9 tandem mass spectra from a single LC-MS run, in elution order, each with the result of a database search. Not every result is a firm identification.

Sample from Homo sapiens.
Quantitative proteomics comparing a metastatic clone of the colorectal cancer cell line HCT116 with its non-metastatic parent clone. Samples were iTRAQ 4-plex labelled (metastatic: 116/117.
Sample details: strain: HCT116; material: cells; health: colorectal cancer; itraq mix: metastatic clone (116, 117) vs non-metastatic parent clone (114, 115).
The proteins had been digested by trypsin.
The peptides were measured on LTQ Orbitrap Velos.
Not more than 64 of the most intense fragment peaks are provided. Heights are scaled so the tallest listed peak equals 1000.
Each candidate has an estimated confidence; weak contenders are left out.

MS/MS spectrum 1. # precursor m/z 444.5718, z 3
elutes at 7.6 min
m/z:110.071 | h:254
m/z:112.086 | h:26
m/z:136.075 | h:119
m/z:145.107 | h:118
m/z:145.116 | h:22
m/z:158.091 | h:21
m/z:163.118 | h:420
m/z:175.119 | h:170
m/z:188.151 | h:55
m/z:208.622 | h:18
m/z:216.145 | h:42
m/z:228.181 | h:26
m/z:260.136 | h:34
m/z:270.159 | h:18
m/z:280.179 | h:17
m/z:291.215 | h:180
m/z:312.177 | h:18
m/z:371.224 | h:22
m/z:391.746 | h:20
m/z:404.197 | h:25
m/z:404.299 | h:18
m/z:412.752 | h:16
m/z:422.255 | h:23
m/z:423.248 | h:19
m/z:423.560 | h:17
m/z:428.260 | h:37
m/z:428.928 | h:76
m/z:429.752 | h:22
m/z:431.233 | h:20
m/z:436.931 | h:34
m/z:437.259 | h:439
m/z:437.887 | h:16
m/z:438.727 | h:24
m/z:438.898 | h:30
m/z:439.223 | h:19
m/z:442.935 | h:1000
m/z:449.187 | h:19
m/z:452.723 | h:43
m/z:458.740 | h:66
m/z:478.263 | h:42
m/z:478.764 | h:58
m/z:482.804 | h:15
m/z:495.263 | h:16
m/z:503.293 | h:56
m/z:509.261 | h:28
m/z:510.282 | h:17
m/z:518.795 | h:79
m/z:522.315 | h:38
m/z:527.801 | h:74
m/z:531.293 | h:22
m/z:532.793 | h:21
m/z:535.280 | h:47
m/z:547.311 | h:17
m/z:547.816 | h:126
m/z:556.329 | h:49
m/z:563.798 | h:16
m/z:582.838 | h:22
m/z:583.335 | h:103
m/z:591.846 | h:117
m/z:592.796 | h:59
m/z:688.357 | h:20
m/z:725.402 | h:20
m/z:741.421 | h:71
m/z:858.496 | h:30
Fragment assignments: none made
Top hit: no peptide assigned

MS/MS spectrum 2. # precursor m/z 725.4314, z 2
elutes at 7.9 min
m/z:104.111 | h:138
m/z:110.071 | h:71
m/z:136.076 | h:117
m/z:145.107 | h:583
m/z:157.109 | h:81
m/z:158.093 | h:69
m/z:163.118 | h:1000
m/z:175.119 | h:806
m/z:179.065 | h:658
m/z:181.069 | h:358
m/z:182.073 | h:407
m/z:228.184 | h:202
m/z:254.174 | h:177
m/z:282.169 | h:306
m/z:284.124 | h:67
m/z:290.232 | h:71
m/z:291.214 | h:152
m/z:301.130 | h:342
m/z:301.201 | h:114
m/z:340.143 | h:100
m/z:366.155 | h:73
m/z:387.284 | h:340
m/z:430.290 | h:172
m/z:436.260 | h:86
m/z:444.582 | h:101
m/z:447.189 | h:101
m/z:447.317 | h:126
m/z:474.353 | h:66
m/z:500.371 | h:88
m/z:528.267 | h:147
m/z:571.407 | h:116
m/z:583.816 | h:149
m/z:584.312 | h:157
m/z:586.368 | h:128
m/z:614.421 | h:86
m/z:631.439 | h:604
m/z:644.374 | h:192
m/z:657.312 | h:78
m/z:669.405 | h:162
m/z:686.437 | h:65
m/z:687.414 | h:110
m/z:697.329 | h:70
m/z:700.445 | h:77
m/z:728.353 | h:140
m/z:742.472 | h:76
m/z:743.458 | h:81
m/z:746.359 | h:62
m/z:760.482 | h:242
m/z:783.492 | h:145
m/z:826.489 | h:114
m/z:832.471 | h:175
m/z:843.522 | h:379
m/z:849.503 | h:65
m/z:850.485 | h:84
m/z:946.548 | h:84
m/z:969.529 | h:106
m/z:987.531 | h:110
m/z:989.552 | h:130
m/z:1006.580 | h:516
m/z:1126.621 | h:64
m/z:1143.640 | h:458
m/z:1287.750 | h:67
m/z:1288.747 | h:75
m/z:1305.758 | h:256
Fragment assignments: none made
Top hit: no reliable match

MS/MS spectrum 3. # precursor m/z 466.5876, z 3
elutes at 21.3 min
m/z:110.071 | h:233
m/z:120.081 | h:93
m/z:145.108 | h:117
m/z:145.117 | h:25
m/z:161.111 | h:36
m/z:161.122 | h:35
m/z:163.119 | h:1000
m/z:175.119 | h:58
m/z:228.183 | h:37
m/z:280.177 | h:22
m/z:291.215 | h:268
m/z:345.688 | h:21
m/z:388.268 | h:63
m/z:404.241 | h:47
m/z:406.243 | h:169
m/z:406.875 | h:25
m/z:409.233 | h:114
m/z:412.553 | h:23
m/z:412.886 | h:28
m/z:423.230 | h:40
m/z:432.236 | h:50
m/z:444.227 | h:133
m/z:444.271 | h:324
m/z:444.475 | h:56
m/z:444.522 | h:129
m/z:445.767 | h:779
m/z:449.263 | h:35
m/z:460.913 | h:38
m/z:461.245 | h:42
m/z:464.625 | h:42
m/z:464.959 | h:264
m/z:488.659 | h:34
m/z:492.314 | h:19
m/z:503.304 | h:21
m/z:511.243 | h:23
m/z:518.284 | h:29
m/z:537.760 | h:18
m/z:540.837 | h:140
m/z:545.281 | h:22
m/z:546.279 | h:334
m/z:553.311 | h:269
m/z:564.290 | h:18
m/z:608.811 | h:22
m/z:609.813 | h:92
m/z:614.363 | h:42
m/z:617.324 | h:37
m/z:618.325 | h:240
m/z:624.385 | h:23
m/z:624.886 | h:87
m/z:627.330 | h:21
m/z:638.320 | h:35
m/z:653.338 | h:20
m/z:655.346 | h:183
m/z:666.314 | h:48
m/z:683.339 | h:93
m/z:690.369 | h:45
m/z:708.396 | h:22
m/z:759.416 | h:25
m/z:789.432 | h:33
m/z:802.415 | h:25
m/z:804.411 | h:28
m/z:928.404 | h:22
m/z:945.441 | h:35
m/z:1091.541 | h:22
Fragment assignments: none made
Top hit: no peptide assigned

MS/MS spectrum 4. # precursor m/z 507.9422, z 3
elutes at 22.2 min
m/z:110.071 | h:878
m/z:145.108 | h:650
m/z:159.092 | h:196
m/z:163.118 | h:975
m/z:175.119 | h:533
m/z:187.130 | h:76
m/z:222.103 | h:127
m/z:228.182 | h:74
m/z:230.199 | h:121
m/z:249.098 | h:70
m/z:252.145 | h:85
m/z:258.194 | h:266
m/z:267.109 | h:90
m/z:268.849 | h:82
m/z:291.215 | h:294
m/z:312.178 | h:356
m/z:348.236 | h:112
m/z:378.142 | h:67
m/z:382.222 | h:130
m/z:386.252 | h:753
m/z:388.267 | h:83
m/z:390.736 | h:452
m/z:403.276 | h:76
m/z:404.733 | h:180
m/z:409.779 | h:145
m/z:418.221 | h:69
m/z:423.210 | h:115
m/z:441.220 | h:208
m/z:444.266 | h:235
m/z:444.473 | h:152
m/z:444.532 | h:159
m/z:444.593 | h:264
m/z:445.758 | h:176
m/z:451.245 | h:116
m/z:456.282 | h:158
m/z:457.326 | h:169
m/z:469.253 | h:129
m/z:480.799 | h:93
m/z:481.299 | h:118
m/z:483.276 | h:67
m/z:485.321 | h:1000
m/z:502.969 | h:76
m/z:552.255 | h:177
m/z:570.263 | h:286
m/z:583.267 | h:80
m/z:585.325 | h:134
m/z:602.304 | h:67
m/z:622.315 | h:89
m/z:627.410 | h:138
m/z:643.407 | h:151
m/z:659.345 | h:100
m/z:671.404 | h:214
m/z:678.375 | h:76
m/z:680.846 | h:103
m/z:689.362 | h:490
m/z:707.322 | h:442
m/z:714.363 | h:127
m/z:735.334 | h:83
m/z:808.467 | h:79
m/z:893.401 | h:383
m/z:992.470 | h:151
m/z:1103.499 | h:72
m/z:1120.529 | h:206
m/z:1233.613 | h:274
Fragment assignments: none made
Top hit: no peptide assigned

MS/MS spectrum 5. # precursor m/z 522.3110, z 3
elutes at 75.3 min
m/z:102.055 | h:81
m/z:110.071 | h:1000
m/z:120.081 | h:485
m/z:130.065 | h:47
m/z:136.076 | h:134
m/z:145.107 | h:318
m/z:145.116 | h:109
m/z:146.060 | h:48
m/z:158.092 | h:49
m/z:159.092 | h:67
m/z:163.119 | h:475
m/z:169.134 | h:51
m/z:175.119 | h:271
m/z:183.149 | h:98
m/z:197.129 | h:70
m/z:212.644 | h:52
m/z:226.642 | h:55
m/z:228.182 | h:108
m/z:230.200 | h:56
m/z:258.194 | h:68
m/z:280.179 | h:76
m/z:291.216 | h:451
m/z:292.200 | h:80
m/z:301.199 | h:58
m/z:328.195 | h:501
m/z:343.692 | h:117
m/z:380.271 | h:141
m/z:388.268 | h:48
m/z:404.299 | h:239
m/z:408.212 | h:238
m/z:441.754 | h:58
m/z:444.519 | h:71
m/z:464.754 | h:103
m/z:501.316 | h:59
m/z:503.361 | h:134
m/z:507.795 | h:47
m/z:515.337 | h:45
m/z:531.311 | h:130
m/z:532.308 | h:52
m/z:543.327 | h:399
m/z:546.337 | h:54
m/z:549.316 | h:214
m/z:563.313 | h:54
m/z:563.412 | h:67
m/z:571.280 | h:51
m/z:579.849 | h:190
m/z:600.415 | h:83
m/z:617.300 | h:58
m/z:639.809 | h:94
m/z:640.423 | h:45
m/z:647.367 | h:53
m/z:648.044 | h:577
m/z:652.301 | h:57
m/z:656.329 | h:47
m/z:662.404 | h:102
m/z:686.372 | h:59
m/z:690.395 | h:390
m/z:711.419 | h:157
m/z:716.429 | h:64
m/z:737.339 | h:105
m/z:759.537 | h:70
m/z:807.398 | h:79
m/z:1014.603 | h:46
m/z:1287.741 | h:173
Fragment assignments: none made
Top hit: unidentified

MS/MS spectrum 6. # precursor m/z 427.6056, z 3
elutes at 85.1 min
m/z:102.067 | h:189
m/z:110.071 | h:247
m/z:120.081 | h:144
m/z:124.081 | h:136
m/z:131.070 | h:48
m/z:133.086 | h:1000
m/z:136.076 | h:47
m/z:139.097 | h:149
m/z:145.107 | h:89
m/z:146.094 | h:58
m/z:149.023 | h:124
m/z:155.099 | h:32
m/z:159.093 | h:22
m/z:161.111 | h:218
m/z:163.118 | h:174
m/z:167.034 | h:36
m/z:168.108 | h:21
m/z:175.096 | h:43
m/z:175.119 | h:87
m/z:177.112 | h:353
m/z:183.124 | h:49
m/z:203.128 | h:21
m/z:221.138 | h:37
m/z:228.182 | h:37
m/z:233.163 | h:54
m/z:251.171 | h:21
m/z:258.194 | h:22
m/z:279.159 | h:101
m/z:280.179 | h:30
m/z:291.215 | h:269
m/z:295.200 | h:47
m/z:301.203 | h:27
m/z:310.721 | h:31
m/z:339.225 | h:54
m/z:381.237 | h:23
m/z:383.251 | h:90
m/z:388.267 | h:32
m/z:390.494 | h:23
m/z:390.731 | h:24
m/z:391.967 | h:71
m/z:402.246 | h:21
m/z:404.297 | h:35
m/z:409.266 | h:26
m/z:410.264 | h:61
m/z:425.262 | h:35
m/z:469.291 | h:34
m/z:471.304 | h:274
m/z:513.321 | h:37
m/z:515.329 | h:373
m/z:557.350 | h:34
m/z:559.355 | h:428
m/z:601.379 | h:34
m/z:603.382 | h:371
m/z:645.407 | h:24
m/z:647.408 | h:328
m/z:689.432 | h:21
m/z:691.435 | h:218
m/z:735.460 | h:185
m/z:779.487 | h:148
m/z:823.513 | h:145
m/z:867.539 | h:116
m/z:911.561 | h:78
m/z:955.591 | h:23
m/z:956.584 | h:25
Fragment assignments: none made
Top hit: not identified

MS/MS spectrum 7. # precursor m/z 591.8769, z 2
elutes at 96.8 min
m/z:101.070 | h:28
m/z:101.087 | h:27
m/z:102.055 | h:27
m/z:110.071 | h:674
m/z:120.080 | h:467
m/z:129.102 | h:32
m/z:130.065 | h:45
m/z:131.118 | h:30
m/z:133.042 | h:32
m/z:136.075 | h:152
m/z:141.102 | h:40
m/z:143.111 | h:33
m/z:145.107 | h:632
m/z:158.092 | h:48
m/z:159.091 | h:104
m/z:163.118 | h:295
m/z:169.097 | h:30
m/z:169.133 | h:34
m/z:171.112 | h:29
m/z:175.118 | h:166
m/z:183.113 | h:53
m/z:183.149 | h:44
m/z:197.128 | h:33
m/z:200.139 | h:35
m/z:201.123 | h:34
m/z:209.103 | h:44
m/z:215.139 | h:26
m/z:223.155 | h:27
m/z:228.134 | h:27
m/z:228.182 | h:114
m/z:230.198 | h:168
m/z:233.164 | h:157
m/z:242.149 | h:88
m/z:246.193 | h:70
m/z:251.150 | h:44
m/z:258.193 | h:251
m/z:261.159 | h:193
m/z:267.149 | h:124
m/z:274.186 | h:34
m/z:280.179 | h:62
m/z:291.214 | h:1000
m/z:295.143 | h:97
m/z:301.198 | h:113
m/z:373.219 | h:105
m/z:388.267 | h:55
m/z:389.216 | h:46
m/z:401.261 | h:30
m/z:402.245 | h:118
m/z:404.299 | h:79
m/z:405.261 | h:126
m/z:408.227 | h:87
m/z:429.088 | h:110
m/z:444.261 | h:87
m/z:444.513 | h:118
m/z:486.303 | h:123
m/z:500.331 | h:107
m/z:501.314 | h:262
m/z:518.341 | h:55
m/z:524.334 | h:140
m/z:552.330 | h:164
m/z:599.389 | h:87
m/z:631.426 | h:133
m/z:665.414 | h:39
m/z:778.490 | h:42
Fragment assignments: none made
Top hit: unidentified

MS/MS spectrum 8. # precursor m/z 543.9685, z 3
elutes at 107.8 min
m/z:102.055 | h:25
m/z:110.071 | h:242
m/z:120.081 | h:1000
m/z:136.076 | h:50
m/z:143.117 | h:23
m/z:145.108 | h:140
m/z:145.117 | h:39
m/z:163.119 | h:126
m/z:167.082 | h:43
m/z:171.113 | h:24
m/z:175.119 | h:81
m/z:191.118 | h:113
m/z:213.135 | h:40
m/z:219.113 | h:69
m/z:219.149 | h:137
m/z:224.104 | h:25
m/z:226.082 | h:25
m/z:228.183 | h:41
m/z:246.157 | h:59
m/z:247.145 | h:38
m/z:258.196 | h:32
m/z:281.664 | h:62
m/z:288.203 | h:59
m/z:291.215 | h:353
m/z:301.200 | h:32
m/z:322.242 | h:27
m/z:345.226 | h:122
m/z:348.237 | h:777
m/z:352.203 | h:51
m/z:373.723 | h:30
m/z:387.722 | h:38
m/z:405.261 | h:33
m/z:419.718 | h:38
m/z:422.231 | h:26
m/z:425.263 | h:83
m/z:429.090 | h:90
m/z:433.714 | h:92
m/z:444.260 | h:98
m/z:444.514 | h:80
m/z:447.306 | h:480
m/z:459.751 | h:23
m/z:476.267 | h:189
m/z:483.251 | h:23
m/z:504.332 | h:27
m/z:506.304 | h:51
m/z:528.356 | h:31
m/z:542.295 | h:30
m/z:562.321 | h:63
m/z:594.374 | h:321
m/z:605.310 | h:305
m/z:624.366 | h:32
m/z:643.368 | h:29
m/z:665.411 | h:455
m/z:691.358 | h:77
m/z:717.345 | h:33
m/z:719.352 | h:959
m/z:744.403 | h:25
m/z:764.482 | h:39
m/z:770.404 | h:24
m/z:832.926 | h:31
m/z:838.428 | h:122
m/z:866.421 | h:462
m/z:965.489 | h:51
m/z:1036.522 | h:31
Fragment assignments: none made
Top hit: not identified

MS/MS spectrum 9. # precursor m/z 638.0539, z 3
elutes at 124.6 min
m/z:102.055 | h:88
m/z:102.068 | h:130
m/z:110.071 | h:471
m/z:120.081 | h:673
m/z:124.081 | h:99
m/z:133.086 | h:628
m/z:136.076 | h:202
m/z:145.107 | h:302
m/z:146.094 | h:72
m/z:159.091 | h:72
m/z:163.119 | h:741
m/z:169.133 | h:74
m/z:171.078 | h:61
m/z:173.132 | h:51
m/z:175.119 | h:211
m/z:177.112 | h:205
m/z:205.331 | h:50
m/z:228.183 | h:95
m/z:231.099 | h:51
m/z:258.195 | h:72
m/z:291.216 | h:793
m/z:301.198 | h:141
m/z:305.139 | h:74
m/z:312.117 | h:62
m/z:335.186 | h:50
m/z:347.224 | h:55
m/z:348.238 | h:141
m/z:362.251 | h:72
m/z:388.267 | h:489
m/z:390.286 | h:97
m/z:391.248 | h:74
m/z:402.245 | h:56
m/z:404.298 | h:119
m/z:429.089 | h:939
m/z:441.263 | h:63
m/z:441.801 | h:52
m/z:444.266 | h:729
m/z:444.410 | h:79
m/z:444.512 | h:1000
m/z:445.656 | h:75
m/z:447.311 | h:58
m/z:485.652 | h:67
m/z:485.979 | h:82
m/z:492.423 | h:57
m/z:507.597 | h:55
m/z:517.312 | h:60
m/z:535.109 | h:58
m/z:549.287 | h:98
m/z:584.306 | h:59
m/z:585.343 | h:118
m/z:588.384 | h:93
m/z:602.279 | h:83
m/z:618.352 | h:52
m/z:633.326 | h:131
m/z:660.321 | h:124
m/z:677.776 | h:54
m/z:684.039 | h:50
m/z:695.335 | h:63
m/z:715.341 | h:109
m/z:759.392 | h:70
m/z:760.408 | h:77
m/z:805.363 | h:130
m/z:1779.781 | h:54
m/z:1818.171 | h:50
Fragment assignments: none made
Top hit: no reliable match